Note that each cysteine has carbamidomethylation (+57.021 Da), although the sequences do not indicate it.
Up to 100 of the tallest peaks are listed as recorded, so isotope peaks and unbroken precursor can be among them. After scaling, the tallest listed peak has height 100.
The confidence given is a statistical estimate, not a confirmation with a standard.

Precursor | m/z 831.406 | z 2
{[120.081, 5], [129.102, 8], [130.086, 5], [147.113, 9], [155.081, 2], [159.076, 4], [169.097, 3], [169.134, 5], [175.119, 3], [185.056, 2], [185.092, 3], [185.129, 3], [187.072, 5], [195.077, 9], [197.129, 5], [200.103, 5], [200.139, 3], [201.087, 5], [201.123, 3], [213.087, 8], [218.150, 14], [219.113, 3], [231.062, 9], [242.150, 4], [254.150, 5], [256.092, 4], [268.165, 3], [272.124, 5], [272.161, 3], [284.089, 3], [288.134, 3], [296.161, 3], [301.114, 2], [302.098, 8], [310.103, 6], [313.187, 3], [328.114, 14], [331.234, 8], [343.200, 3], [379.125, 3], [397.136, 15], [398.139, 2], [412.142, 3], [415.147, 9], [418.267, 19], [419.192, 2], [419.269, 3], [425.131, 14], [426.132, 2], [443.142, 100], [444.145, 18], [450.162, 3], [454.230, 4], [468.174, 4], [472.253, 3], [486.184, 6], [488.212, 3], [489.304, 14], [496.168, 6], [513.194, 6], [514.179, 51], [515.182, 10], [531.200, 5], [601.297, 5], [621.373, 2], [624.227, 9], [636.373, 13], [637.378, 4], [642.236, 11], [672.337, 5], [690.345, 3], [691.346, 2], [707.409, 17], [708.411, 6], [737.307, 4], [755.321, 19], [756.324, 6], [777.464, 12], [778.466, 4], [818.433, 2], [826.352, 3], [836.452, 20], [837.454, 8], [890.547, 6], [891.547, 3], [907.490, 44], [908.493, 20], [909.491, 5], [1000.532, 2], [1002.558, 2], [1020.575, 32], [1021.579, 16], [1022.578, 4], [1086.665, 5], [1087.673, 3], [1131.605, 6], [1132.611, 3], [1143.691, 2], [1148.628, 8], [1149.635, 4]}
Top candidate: (pyro)-QTDDAQLAEAFASLAK
Assignment confidence: confident
Mods: cyclisation to pyroglutamate on the N-terminus
Calculated monoisotopic mass: 1660.7944 Da
Matched intensity: 82%
Cleavages seen: 14 of 15
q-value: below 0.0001
Ions assigned:
m/z 147.113: y1
m/z 218.150: y2
m/z 331.234: y3
m/z 418.267: y4
m/z 489.304: y5
m/z 636.373: y6
m/z 707.409: y7
m/z 836.452: y8
m/z 907.490: y9
m/z 1020.575: y10
m/z 1148.628: y11
m/z 213.087: b2
m/z 328.114: b3
m/z 443.142: b4
m/z 514.179: b5
m/z 642.236: b6
m/z 755.321: b7
m/z 826.352: b8
m/z 129.102: y1-18
m/z 130.086: y1-17
m/z 200.139: y2-18
m/z 201.123: y2-17
m/z 1002.558: y10-18
m/z 1131.605: y11-17
m/z 195.077: b2-18
m/z 310.103: b3-18
m/z 425.131: b4-18
m/z 496.168: b5-18
m/z 624.227: b6-18
m/z 737.307: b7-18
m/z 185.092: a2
m/z 415.147: a4
m/z 486.184: a5
m/z 159.076: internal-AS
m/z 185.129: internal-LA
m/z 187.072: internal-DA
m/z 200.103: internal-AQ
m/z 201.087: internal-AE
m/z 219.113: internal-AF
m/z 231.062: internal-DD
m/z 242.150: internal-QL
m/z 254.150: internal-ASL-18
m/z 272.124: internal-AEA
m/z 272.161: internal-ASL
m/z 302.098: internal-DDA
m/z 313.187: internal-AQL
m/z 343.200: internal-ASLA
m/z 419.192: internal-AEAF
m/z 120.081: imm F
m/z 419.269: y4+i
m/z 426.132: b4-18+i
m/z 444.145: b4+i
m/z 515.182: b5+i
m/z 637.378: y6+i
m/z 708.411: y7+i
m/z 756.324: b7+i
m/z 837.454: y8+i
m/z 908.493: y9+i
m/z 909.491: y9+2i
m/z 1021.579: y10+i
m/z 1022.578: y10+2i
m/z 1132.611: y11-17+i
m/z 1149.635: y11+i

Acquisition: organism=Streptomyces peucetius subsp. caesius. Peptides were generated by digestion with trypsin. Instrument used: Q Exactive HF. Fragmentation used: HCD.